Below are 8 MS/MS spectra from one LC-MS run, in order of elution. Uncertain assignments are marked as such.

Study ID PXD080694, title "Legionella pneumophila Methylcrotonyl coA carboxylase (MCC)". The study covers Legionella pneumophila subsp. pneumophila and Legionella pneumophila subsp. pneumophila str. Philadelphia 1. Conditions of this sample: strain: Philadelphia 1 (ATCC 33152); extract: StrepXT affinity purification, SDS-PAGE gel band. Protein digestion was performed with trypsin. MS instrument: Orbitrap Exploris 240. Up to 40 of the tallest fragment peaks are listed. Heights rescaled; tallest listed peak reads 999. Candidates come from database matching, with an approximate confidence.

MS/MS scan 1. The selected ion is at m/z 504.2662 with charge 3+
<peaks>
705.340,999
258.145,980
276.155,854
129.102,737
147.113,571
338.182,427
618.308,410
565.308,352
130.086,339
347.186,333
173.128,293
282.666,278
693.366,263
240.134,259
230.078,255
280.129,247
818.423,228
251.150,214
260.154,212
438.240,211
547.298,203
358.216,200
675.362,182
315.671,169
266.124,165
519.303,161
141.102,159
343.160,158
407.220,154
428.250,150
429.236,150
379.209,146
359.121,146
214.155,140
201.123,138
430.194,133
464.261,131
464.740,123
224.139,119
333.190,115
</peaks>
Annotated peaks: {"y1": 147.113, "y2": 276.155, "y6": 618.308, "y7": 705.340, "y8": 818.423, "b3": 428.250, "b4": 565.308, "b5": 693.366, "b5(2+)": 347.186, "y1-H2O": 129.102, "y1-NH3": 130.086, "y2-H2O": 258.145, "y4-H2O": 430.194, "y9-H2O(2+)": 464.740, "b4-H2O": 547.298, "b5-H2O": 675.362, "b5-H2O(2+)": 338.182, "b7-H2O(2+)": 438.240, "internal-IS-CO": 173.128, "internal-IS": 201.123, "internal-GGD": 230.078, "internal-IH": 251.150, "internal-HQ": 266.124, "internal-LGGD": 343.160, "internal-GGDE": 359.121, "internal-IHQ": 379.209}
Proposed sequence: (+57.02)-EKIHQISLGGDEK (0.45); EK(+57.02)IHQISLGGDEK (0.15); EKIH(+57.02)QISLGGDEK (0.05)
Positional isomers that this scan does not fully resolve.

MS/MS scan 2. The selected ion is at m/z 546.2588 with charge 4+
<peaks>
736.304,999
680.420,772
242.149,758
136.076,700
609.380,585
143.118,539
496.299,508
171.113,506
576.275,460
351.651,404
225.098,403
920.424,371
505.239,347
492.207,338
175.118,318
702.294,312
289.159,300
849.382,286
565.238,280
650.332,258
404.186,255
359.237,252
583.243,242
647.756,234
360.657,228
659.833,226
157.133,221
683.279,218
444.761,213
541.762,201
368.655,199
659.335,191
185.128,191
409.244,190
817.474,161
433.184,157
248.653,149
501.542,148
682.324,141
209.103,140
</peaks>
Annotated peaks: {"y1": 175.118, "y3": 359.237, "y4": 496.299, "y4(2+)": 248.653, "y5": 609.380, "y6": 680.420, "y7": 817.474, "y7(2+)": 409.244, "y8(2+)": 444.761, "y12(2+)": 659.335, "y19(3+)": 682.324, "b2": 225.098, "b6": 565.238, "b7": 702.294, "b7(2+)": 351.651, "b8(2+)": 433.184, "b12(2+)": 647.756, "b13(2+)": 683.279, "b14(3+)": 501.542, "y12-H2O(2+)": 650.332, "y15-NH3(2+)": 849.382, "parent-H2O(4+)": 541.762, "internal-AL-CO": 157.133, "internal-AL": 185.128, "internal-AH": 209.103, "Imm-Y": 136.076, "y12(2+) 13C": 659.833}
Proposed sequence: HSGVSD(-18.01)HYAENDAHALHLAR (0.35); HSGVS(-18.01)DHYAENDAHALHLAR (0.25); HSGVSDHYAEND(-18.01)AHALHLAR (0.15); HSGVSDHYAE(-18.01)NDAHALHLAR (0.05)
Positional isomers that this scan does not fully resolve.

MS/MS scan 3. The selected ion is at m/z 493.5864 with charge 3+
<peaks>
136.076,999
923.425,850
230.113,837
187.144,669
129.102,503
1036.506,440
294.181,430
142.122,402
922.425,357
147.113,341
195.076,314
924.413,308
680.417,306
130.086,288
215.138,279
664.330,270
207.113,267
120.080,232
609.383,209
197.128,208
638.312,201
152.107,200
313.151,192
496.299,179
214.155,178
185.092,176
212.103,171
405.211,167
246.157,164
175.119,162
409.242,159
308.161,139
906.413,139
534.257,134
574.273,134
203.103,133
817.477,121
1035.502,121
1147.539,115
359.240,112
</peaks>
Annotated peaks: {"y1": 147.113, "y2": 294.181, "y5": 638.312, "y8": 922.425, "y9": 1035.502, "b2": 215.138, "y1-H2O": 129.102, "y1-NH3": 130.086, "y3-H2O": 405.211, "y4-NH3": 534.257, "b2-H2O": 197.128, "a2": 187.144, "Imm-F": 120.080}
Proposed sequence: LTTQINT(-18.01)SSQEFK (0.50); LTTQINTS(-18.01)SQEFK (0.35)
Positional isomers that this scan does not fully resolve.

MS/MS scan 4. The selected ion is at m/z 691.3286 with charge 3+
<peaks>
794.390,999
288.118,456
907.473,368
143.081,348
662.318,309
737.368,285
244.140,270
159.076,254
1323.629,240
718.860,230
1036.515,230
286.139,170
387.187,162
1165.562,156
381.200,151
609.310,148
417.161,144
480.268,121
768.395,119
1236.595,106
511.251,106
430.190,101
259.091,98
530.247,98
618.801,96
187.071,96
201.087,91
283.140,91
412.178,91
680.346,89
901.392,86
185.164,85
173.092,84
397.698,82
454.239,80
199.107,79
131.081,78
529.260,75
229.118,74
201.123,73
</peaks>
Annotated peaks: {"y8": 901.392, "b2": 143.081, "b5": 430.190, "b6": 529.260, "b4-H2O": 283.140, "b5-H2O": 412.178, "b6-H2O": 511.251}
Proposed sequence: AATGEVISAEELGGAEVH(+15.99)C(+57.02)R (0.35)

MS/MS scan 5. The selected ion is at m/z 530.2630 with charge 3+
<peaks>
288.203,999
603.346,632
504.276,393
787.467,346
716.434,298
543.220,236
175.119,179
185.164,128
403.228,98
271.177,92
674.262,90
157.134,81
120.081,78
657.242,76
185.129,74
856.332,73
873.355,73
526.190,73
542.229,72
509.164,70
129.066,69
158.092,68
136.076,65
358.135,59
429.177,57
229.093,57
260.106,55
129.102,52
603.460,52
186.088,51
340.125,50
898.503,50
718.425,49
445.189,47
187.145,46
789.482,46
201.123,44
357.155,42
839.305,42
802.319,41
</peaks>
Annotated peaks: {"y1": 175.119, "y2": 288.203, "y3": 403.228, "y4": 504.276, "y5": 603.346, "y6": 716.434, "y7": 787.467, "b2": 229.093, "b3": 358.135, "b4": 429.177, "b5": 543.220, "b6": 674.262, "b7": 802.319, "b8": 873.355, "y1-NH3": 158.092, "y2-NH3": 271.177, "y8-NH3": 898.503, "b3-H2O": 340.125, "b5-NH3": 526.190, "b6-NH3": 657.242, "b8-NH3": 856.332, "internal-AL-CO": 157.134, "internal-AL": 185.129, "internal-AN": 186.088, "internal-VT": 201.123, "internal-MQ": 260.106, "internal-ANMQ": 445.189}
Proposed sequence: NNQ(+0.98)ANMQALVTDLR (0.30); NNQAN(+0.98)MQALVTDLR (0.30); NN(+0.98)QANMQALVTDLR (0.25); N(+0.98)NQANMQALVTDLR (0.10)
Positional isomers that this scan does not fully resolve.

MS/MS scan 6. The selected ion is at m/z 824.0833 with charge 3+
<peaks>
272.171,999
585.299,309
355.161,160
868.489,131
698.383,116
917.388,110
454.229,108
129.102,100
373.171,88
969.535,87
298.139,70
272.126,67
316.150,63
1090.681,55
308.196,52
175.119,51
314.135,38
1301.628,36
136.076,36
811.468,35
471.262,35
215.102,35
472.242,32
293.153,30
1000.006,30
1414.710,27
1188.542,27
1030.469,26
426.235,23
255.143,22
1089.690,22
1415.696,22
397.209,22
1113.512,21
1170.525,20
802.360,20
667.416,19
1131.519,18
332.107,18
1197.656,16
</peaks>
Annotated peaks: {"y1": 175.119, "y2": 272.171, "y5": 585.299, "y5(2+)": 293.153, "y6": 698.383, "y7": 811.468, "y8": 868.489, "y9": 969.535, "y11": 1197.656, "y18(2+)": 1000.006, "b2": 272.126, "b3": 373.171, "b4": 472.242, "y2-NH3": 255.143, "y8-NH3(2+)": 426.235, "b3-H2O": 355.161, "b4-H2O": 454.229, "a1": 129.102, "internal-DTV-H2O": 298.139, "internal-PPL": 308.196, "internal-PTD": 314.135, "internal-DTV": 316.150, "internal-DSE": 332.107, "internal-PPLY": 471.262, "Imm-Y": 136.076}
Proposed sequence: (+57.02)-VDTVPPLYDSEDLTGIIPTDPR (0.55); VD(+57.02)TVPPLYDSEDLTGIIPTDPR (0.15)
Positional isomers that this scan does not fully resolve.

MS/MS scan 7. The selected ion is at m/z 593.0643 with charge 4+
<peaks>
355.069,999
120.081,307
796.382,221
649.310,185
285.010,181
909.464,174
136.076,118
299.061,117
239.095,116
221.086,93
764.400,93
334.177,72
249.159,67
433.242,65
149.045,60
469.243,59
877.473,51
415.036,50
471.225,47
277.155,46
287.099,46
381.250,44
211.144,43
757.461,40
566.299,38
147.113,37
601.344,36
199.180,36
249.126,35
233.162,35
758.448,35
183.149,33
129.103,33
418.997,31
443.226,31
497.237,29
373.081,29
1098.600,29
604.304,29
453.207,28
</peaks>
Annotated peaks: {"y1": 147.113, "y4": 433.242, "y6": 649.310, "y7": 796.382, "y8": 909.464, "b2": 277.155, "b3": 334.177, "b4": 497.237, "b7": 764.400, "b8": 877.473, "y1-H2O": 129.103, "a2": 249.159, "a4": 469.243, "internal-NN(+0.98)G": 287.099, "internal-PIGI": 381.250, "Imm-F": 120.081, "Imm-Y": 136.076}
Proposed sequence: LYGYPIGIIANN(+0.98)GILFSESAQK (0.75); LYGYPIGIIAN(+0.98)NGILFSESAQK (0.15)

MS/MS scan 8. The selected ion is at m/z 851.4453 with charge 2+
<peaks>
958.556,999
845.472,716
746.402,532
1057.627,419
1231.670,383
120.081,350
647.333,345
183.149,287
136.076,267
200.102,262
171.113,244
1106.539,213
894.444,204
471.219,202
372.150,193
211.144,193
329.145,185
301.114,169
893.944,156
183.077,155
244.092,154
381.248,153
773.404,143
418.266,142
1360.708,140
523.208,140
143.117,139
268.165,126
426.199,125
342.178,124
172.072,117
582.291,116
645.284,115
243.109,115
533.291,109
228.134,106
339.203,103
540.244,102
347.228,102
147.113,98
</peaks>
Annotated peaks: {"y1": 147.113, "y3": 347.228, "y4": 418.266, "y5": 533.291, "y6": 647.333, "y7": 746.402, "y8": 845.472, "y9": 958.556, "y10": 1057.627, "y11": 1231.670, "y12": 1360.708, "b2": 171.113, "b3": 228.134, "b4": 342.178, "b5": 471.219, "a2": 143.117, "internal-GN": 172.072, "internal-AGN": 243.109, "internal-NE": 244.092, "internal-GNE": 301.114, "internal-VND": 329.145, "internal-AGNE": 372.150}
Proposed sequence: VAGNEC(+71.04)VIVVNDATVK (0.90)